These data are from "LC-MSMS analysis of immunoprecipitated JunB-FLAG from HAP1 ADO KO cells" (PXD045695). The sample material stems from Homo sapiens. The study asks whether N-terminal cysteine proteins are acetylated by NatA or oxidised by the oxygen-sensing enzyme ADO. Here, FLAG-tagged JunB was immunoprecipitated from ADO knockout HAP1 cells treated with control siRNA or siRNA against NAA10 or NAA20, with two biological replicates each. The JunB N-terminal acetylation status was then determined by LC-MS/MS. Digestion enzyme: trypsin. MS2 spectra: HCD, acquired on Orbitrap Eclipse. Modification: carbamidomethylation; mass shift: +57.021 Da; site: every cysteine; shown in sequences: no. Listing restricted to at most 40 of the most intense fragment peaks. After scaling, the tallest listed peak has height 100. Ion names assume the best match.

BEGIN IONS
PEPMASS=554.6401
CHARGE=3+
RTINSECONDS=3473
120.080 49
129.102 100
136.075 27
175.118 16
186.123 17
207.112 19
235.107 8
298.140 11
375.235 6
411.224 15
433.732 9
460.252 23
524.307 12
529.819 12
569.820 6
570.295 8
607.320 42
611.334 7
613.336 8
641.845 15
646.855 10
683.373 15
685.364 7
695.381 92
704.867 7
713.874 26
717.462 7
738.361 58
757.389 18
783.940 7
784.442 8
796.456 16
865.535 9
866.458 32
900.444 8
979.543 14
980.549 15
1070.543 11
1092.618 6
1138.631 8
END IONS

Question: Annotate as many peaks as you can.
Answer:
| m/z | ion |
|---|---|
| 175.118 | y1+ +R |
| 460.252 | y4+ +GID |
| 607.320 | y5+ +F |
| 738.361 | y6+ +M |
| 866.458 | y7+ +K |
| 433.732 | y7++ |
| 979.543 | y8+ +L |
| 1092.618 | y9+ +L |
| 611.334 | y10++ +E |
| 646.855 | y11++ +A |
| 695.381 | y12++ +P |
| 683.373 | b7+ |
| 796.456 | b8+ +L |
| 186.123 | internal-GK |
| 298.140 | internal-PAE |
| 411.224 | internal-PAEL |
| 524.307 | internal-PAELL |
| 120.080 | imm. F |
| 980.549 | y8+ 13C |

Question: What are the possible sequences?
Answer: SGKPAELLKMFGIDR, probability 0.99